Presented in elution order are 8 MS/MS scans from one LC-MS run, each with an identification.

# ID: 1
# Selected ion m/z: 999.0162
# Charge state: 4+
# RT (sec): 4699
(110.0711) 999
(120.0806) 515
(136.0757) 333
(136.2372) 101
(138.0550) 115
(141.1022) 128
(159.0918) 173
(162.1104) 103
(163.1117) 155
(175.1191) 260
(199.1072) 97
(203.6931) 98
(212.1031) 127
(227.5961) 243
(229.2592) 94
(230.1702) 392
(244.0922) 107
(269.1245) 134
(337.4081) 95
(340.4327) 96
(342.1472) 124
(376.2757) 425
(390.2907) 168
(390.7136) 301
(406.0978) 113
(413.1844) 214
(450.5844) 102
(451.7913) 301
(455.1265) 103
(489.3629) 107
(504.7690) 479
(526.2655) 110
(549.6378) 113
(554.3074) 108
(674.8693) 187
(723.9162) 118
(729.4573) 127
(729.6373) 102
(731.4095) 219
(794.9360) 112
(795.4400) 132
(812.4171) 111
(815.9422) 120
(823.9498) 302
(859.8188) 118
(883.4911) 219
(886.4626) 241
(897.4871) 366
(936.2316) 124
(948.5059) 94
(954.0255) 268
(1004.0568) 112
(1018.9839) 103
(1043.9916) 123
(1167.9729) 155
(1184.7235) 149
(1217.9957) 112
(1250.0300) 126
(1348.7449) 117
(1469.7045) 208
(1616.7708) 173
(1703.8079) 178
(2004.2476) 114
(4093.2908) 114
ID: [TMT6plex]-K[TMT6plex]LSDQC[Carbamidomethyl]TGLQGFLVFHSFGGGTGSGFTSLLMER, good
PTMs: a TMT 6/10/11-plex tag on the N-terminus, a TMT 6/10/11-plex tag on K1 and carbamidomethylation on C6
Chemical formula: C172[13C]8H280N44[15N]2O52S2
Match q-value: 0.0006
Protein: Tubulin alpha-4A chain (Tuba4a, P68368)
Order not shown by the fragments: K1-D4, Q5-G8, V14-H16, G19-E32
Peak labels: 110.0711 -> imm. H | 120.0806 -> imm. F | 175.1191 -> y1 | 230.1702 -> tag ion | 451.7913 -> b4++ | 674.8693 -> b8++ | 731.4095 -> b9++ | 795.4400 -> b10++ | 823.9498 -> b11++ | 897.4871 -> b12++ | 954.0255 -> b13++ | 1469.7045 -> y15 | 1616.7708 -> y16 | 1703.8079 -> y17

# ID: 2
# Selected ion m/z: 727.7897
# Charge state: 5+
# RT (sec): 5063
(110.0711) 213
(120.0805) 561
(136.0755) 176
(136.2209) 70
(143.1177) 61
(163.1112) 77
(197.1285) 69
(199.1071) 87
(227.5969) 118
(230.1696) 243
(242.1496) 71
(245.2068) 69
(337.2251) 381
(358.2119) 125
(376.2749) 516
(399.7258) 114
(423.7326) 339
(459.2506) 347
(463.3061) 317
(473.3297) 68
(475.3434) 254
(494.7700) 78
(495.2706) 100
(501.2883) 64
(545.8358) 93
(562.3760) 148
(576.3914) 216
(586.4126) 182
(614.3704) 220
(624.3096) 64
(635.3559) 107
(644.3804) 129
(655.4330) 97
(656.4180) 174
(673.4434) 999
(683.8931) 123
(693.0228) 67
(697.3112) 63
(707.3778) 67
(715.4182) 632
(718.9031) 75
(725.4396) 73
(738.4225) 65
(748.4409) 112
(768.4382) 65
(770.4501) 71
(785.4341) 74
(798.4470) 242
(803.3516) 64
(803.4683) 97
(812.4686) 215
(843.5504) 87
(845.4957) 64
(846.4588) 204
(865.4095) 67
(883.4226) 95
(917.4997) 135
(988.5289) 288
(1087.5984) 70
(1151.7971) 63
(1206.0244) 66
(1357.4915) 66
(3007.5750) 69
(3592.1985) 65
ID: [TMT6plex]-TAIEAMAAVFGGTQSLHTNSFDEALGLPTVK[TMT6plex], good
PTMs: a TMT 6/10/11-plex tag on the N-terminus and a TMT 6/10/11-plex tag on K31
Chemical formula: C156[13C]8H262N38[15N]2O50S
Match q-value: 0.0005
Protein: Methylmalonyl-CoA mutase, mitochondrial (Mmut, P16332)
Order not shown by the fragments: T1-E4, F10-L25, G26-L27
Peak labels: 110.0711 -> imm. H | 120.0805 -> imm. F | 199.1071 -> internal PT | 230.1696 -> tag ion | 242.1496 -> internal AAV | 337.2251 -> y4++ | 376.2749 -> y1 | 475.3434 -> y2 | 576.3914 -> y3 | 644.3804 -> b4 | 655.4330 -> y4-H2O | 656.4180 -> y4-NH3 | 673.4434 -> y4 | 715.4182 -> b5 | 843.5504 -> y6 | 846.4588 -> b6 | 917.4997 -> b7 | 988.5289 -> b8 | 1087.5984 -> b9

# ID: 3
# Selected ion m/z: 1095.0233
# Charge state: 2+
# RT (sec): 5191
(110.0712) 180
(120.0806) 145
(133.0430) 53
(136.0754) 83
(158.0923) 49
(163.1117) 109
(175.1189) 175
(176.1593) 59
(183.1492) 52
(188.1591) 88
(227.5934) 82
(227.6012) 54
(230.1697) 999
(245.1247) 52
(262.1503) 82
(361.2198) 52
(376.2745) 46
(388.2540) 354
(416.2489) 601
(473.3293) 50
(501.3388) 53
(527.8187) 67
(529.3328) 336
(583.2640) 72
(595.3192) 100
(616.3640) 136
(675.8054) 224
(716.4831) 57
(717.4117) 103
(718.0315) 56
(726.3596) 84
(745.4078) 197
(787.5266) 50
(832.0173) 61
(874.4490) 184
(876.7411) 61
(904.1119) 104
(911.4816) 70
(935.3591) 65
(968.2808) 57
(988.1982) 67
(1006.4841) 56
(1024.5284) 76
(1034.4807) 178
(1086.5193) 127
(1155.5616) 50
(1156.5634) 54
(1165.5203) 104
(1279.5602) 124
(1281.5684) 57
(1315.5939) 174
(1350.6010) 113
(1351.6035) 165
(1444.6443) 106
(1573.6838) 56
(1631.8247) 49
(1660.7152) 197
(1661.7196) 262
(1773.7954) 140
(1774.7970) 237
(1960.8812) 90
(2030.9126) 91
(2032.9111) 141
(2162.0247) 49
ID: [TMT6plex]-WLSEEC[Carbamidomethyl]MNAIMSFVSR, firm
PTMs: a TMT 6/10/11-plex tag on the N-terminus and carbamidomethylation on C6
Chemical formula: C92[13C]4H150N23[15N]O28S3
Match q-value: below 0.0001
Protein: Enoyl-CoA delta isomerase 2 (Eci2, Q9WUR2)
Order not shown by the fragments: S12-F13
Peak labels: 120.0806 -> imm. F | 133.0430 -> imm. C(cam) | 158.0923 -> y1-NH3 | 175.1189 -> y1 | 230.1697 -> tag ion | 245.1247 -> y2-NH3 | 262.1503 -> y2 | 361.2198 -> y3 | 388.2540 -> a1 | 416.2489 -> b1 | 501.3388 -> a2 | 529.3328 -> b2 | 595.3192 -> y5 | 616.3640 -> b3 | 717.4117 -> a4 | 726.3596 -> y6 | 745.4078 -> b4 | 874.4490 -> b5 | 1006.4841 -> a6 | 1024.5284 -> y9 | 1034.4807 -> b6 | 1155.5616 -> y10 | 1156.5634 -> y10 iso1 | 1165.5203 -> b7 | 1279.5602 -> b8 | 1315.5939 -> y11 | 1350.6010 -> b9 | 1351.6035 -> b9 iso1 | 1444.6443 -> y12 | 1573.6838 -> y13 | 1660.7152 -> y14 | 1661.7196 -> y14 iso1 | 1773.7954 -> y15 | 1774.7970 -> y15 iso1

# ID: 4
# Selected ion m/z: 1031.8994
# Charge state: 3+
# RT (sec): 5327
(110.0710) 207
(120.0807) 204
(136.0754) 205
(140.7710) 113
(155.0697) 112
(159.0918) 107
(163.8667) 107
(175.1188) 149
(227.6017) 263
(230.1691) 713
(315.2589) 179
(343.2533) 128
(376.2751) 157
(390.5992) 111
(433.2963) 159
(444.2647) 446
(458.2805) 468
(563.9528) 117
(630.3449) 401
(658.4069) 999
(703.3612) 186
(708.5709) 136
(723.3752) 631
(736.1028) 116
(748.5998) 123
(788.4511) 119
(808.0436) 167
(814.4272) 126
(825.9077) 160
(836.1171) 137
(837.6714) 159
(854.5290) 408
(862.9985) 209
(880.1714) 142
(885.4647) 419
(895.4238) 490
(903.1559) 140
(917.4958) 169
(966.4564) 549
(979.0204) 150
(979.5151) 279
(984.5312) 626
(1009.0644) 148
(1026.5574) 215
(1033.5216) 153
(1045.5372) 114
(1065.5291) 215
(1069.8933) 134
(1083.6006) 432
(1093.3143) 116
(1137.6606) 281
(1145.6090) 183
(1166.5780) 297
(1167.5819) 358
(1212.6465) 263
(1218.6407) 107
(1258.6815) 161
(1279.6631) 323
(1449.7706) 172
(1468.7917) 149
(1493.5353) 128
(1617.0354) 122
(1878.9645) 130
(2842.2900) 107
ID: [TMT6plex]-IDMNLTDLLGELQRDPWPVPQGK[TMT6plex], firm
PTMs: a TMT 6/10/11-plex tag on the N-terminus and a TMT 6/10/11-plex tag on K23
Chemical formula: C133[13C]8H227N33[15N]2O40S
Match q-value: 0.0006
Protein: Protein transport protein Sec23A (Sec23a, Q01405)
Order not shown by the fragments: M3-N4, L5-T6, D7-L8, G10-D15, P16-W17, P18-V19, P20-Q21
Peak labels: 159.0918 -> imm. W | 230.1691 -> tag ion | 315.2589 -> a1 | 343.2533 -> b1 | 376.2751 -> y1 | 433.2963 -> y2 | 458.2805 -> b2 | 658.4069 -> y4 | 703.3612 -> b4 | 854.5290 -> y6 | 917.4958 -> b6 | 979.0204 -> b15++ | 979.5151 -> b15++ iso1 | 1137.6606 -> y8 | 1145.6090 -> b8 | 1218.6407 -> b19++ | 1258.6815 -> b9

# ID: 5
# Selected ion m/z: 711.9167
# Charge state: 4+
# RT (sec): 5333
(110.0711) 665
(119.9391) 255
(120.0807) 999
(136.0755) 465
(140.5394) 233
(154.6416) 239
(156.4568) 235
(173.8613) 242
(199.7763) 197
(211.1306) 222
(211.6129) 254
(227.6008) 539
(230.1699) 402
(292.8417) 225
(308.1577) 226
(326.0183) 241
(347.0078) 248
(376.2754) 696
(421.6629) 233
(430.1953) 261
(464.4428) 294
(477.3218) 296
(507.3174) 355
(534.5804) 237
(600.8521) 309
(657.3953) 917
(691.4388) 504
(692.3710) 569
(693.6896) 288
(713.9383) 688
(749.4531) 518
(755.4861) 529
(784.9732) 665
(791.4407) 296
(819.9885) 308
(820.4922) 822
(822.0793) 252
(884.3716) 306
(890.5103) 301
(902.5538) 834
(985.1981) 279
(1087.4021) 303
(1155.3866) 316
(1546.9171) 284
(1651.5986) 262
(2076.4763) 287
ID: [TMT6plex]-ELK[TMT6plex]DAGAGLLAAAMIAVVPGYISR, good
PTMs: a TMT 6/10/11-plex tag on the N-terminus and a TMT 6/10/11-plex tag on K3
Chemical formula: C123[13C]8H220N30[15N]2O35S
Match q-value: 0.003
Protein: Dolichyl-diphosphooligosaccharide--protein glycosyltransferase subunit STT3A (Stt3a, P46978)
Order not shown by the fragments: E1-G8, M14-A16, P19-R24
Peak labels: 136.0755 -> imm. Y | 230.1699 -> tag ion | 600.8521 -> b8++ | 657.3953 -> b9++ | 692.3710 -> y6 | 713.9383 -> b10++ | 749.4531 -> b11++ | 784.9732 -> b12++ | 791.4407 -> y7 | 820.4922 -> b13++ | 890.5103 -> y8

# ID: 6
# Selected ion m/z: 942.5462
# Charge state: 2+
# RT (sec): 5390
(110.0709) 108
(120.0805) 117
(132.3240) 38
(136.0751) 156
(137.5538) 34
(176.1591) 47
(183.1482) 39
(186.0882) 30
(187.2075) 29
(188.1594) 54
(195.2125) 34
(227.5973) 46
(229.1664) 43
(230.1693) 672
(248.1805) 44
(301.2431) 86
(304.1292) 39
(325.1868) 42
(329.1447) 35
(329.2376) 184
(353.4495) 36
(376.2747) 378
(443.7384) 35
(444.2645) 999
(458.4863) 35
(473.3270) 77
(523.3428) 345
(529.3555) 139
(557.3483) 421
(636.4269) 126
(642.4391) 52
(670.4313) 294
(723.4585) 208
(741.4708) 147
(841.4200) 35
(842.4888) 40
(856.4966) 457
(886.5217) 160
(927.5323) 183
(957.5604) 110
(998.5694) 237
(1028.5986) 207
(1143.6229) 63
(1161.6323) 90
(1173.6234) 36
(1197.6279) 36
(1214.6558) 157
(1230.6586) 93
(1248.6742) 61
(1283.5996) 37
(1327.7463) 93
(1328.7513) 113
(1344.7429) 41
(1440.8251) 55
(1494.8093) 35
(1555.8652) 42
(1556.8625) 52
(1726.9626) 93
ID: [TMT6plex]-VDIIADAAYSIFK[TMT6plex], firm
PTMs: a TMT 6/10/11-plex tag on the N-terminus and a TMT 6/10/11-plex tag on K13
Chemical formula: C83[13C]8H144N16[15N]2O24
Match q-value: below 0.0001
Order not shown by the fragments: none
Peak labels: 120.0805 -> imm. F | 136.0751 -> imm. Y | 230.1693 -> tag ion | 301.2431 -> a1 | 329.1447 -> internal ADAA | 329.2376 -> b1 | 376.2747 -> y1 | 444.2645 -> b2 | 523.3428 -> y2 | 529.3555 -> a3 | 557.3483 -> b3 | 636.4269 -> y3 | 642.4391 -> a4 | 670.4313 -> b4 | 723.4585 -> y4 | 741.4708 -> b5 | 856.4966 -> b6 | 886.5217 -> y5 | 927.5323 -> b7 | 957.5604 -> y6 | 998.5694 -> b8 | 1028.5986 -> y7 | 1143.6229 -> y8 | 1161.6323 -> b9 | 1197.6279 -> y9-NH3 | 1214.6558 -> y9 | 1230.6586 -> b10-H2O | 1248.6742 -> b10 | 1327.7463 -> y10 | 1328.7513 -> y10 iso1 | 1440.8251 -> y11 | 1555.8652 -> y12 | 1556.8625 -> y12 iso1

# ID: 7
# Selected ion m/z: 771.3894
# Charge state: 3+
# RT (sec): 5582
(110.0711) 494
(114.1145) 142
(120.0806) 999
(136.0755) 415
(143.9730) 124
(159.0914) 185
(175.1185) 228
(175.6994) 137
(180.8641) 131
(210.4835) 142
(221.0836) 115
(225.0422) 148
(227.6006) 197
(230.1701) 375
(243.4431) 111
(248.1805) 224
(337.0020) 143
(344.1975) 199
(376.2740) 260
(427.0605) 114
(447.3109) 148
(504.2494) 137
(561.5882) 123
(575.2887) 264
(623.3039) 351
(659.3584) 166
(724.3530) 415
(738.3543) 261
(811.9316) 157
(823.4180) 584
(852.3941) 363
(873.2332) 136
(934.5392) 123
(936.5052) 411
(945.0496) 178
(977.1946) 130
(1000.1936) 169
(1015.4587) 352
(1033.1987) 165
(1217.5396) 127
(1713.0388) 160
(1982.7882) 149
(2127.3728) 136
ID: [TMT6plex]-FMDTVIFTLYNYASNQR, firm
PTMs: a TMT 6/10/11-plex tag on the N-terminus
Chemical formula: C103[13C]4H159N24[15N]O30S
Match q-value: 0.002
Protein: Ras GTPase-activating-like protein IQGAP2 (Iqgap2, Q3UQ44)
Order not shown by the fragments: F1-D3, F7-L9, S14-Q16
Peak labels: 120.0806 -> imm. F | 136.0755 -> imm. Y | 175.1185 -> y1 | 230.1701 -> tag ion | 504.2494 -> y4 | 575.2887 -> y5 | 623.3039 -> b3 | 724.3530 -> b4 | 738.3543 -> y6 | 823.4180 -> b5 | 852.3941 -> y7 | 936.5052 -> b6 | 1015.4587 -> y8

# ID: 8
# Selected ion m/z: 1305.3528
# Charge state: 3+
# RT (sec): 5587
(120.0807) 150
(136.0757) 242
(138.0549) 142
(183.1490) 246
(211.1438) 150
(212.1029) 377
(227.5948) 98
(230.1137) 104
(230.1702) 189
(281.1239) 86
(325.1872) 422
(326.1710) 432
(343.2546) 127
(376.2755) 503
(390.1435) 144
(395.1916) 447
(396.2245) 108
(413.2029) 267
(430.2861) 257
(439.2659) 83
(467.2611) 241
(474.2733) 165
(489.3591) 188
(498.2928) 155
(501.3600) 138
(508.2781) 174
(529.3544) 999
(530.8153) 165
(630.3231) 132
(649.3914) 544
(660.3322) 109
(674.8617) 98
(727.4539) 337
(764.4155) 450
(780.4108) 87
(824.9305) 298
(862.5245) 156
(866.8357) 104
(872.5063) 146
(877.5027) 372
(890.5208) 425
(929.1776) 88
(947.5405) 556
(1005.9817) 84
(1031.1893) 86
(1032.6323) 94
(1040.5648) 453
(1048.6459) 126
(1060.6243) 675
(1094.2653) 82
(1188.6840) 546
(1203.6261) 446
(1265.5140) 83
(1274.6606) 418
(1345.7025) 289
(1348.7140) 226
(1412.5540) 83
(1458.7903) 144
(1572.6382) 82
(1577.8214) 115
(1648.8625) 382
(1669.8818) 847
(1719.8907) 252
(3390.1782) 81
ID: [TMT6plex]-LSVPTYGLQC[Carbamidomethyl]TQAAPLDSIPNLAAYYIDC[Carbamidomethyl]IK[TMT6plex], firm
PTMs: a TMT 6/10/11-plex tag on the N-terminus, carbamidomethylation on C10, carbamidomethylation on C29 and a TMT 6/10/11-plex tag on K31
Chemical formula: C171[13C]8H283N39[15N]2O52S2
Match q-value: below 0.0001
Protein: Fatty acid synthase (Fasn, P19096)
Order not shown by the fragments: P4-T5, T11-Q12, P15-I19, P20-N21
Peak labels: 136.0757 -> imm. Y | 183.1490 -> internal PL-CO | 211.1438 -> internal PL | 212.1029 -> internal PN | 230.1137 -> internal TQ | 230.1702 -> tag ion | 325.1872 -> internal IPN | 326.1710 -> internal PLD | 343.2546 -> b1 | 376.2755 -> y1 | 390.1435 -> internal QC[Carbamidomethyl]T | 396.2245 -> internal PNLA | 413.2029 -> internal PLDS | 430.2861 -> b2 | 467.2611 -> internal PNLAA | 489.3591 -> y2 | 501.3600 -> a3 | 529.3544 -> b3 | 630.3231 -> internal PNLAAY | 649.3914 -> y3 | 660.3322 -> internal PTYGLQ | 727.4539 -> b5 | 764.4155 -> y4 | 862.5245 -> a6 | 872.5063 -> b6-H2O | 877.5027 -> y5 | 890.5208 -> b6 | 947.5405 -> b7 | 1032.6323 -> a8 | 1040.5648 -> y6 | 1060.6243 -> b8 | 1188.6840 -> b9 | 1203.6261 -> y7 | 1274.6606 -> y8 | 1345.7025 -> y9 | 1348.7140 -> b10 | 1458.7903 -> y10 | 1577.8214 -> b12 | 1648.8625 -> b13 | 1669.8818 -> y12 | 1719.8907 -> b14

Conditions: Sample organism: Mus musculus. Conditions of this sample: strain: C57BL/6N; sex: male and female mixed in TMT set. Digestion was done with trypsin. Acquisition: HCD on Orbitrap Exploris 240.